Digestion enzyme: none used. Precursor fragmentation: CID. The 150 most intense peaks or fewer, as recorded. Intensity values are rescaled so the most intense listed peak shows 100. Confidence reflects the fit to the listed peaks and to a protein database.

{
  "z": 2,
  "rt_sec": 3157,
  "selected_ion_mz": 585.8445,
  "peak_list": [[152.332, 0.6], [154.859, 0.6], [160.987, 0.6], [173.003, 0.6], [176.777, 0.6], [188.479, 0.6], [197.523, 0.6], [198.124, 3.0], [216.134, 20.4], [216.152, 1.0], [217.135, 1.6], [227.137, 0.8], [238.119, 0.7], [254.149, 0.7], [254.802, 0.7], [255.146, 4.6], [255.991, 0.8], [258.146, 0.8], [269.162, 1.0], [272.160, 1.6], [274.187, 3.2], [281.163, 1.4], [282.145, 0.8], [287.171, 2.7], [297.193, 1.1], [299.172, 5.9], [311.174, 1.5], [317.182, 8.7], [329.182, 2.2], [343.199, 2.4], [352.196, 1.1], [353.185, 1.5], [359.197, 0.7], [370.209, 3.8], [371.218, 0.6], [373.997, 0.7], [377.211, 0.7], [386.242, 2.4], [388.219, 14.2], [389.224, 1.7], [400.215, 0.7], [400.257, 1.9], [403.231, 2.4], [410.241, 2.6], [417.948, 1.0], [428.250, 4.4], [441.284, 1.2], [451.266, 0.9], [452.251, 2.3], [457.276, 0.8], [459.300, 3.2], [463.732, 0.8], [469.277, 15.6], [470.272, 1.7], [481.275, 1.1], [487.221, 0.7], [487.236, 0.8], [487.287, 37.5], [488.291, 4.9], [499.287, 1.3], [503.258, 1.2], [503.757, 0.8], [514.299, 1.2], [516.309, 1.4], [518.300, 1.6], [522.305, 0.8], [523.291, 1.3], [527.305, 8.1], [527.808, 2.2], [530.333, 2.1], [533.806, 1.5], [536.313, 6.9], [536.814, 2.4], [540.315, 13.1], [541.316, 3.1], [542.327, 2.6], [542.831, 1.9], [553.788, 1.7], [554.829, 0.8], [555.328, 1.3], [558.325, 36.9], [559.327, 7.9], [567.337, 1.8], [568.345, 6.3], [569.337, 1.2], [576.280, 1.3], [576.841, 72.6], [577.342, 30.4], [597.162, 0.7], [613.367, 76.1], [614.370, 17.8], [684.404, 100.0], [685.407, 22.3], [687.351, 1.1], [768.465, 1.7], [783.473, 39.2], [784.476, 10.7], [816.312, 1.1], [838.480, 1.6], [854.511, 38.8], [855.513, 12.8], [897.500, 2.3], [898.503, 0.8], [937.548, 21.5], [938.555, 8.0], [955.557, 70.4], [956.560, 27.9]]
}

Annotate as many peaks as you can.
b_2-H2O+ at 198.124; b_2+ at 216.134; int(TAV-H2O) at 254.149; int(TAV) at 272.160; y_2+ at 274.187; b_3-H2O+ at 299.172; b_3+ at 317.182; int(TAVA) at 343.199; b_4-H2O+ at 370.209; b_4+ at 388.219; b_4+ 13C at 389.224; int(KTAV) at 400.257; y_3+ at 403.231; b_5-H2O+ at 469.277; b_5+ at 487.287; b_5+ 13C at 488.291; y_4-NH3+ at 499.287; y_4+ at 516.309; b_10-H2O++ at 518.300; b_10++ at 527.305; b_10++ 13C at 527.808; a_6+ at 530.333; b_6-H2O+ at 540.315; b_6-H2O+ 13C at 541.316; y_10++ at 542.327; y_10++ 13C at 542.831; b_6+ at 558.325; b_6+ 13C at 559.327; precursor-H2O++ at 576.841; precursor-H2O++ 13C at 577.342; y_5+ at 613.367; y_5+ 13C at 614.370; y_6+ at 684.404; y_6+ 13C at 685.407; b_8+ at 768.465; y_7+ at 783.473; y_7+ 13C at 784.476; y_8+ at 854.511; y_8+ 13C at 855.513; b_9+ at 897.500; b_9+ 13C at 898.503; y_9-H2O+ at 937.548; y_9-H2O+ 13C at 938.555; y_9+ at 955.557; y_9+ 13C at 956.560

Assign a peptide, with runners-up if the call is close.
SKTAVAPIERV (very high)

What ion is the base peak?
The peak at m/z 684.404 is y_6+: the last 6 residues (APIERV), charge 1+.

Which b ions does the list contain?
b2, b3, b4, b5, b6, b8, b9 and b10.

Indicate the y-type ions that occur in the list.
y2, y3, y4, y5, y6, y7, y8, y9 and y10.